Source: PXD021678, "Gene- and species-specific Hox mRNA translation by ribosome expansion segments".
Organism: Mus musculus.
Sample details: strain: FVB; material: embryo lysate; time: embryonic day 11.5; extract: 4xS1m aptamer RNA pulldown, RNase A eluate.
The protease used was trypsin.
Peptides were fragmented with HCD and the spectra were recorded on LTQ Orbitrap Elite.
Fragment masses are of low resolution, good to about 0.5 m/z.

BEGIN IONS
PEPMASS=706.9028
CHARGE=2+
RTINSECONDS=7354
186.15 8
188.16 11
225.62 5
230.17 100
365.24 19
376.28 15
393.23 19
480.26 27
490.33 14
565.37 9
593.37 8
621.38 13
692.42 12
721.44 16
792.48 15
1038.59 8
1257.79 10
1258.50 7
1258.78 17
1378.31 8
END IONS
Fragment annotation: 376.28 y1, 490.33 y2, 621.38 y3, 692.42 y4, 393.23 b1, 480.26 b2, 593.37 b3, 721.44 b4, 792.48 b5, 365.24 a1, 565.37 a3
Hits: {"[+229.1629]-YSLQAMNK[+229.1629]": "secure"}
Modified residues: a TMT 6/10/11-plex tag on the N-terminus and a TMT 6/10/11-plex tag on K8
Monoisotopic mass: 1411.7899 Da
Intensity explained: 49%
From protein: Myb-binding protein 1A (Mybbp1a, Q7TPV4)
Protein positions: 117-124
Stretches of unproven order: none